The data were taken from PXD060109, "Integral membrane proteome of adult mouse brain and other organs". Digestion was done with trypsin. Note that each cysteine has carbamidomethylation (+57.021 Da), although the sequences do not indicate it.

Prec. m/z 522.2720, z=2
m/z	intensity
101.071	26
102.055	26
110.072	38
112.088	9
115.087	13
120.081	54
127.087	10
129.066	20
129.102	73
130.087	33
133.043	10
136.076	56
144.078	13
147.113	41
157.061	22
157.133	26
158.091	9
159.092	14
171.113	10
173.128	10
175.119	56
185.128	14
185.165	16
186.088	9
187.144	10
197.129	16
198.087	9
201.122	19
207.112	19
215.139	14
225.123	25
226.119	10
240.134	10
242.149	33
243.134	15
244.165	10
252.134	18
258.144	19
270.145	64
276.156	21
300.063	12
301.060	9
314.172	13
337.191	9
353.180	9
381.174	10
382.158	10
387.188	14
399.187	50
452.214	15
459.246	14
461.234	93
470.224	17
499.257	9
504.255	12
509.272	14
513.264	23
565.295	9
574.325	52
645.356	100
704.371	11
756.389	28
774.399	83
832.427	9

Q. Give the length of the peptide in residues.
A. A total of 9 residues.

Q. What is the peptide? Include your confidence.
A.
  (+27.99)-QLEALGQEK (85%)

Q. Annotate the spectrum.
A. 101.071 Imm-Q, 102.055 Imm-E, 129.066 a1, 129.102 y1-H2O, 130.087 y1-NH3, 147.113 y1, 157.061 b1, 157.133 int. AL-CO, 158.091 int. GQ-CO, 171.113 int. LG, 185.128 int. AL, 186.088 int. GQ, 215.139 int. LE-CO, 225.123 int. LE-H2O, 242.149 a2, 243.134 int. LE, 252.134 b2-H2O, 258.144 y2-H2O, 270.145 b2, 276.156 y2, 314.172 int. LEA, 381.174 b3-H2O, 382.158 b3-NH3, 387.188 y3-NH3, 399.187 b3, 452.214 b4-H2O, 461.234 y4, 470.224 b4, 513.264 p-H2O 2+, 565.295 b5-H2O, 574.325 y5, 645.356 y6, 756.389 y7-H2O, 774.399 y7

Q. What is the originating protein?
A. Keratin, type II cytoskeletal 8 (Krt8, P11679), residues 156 to 164.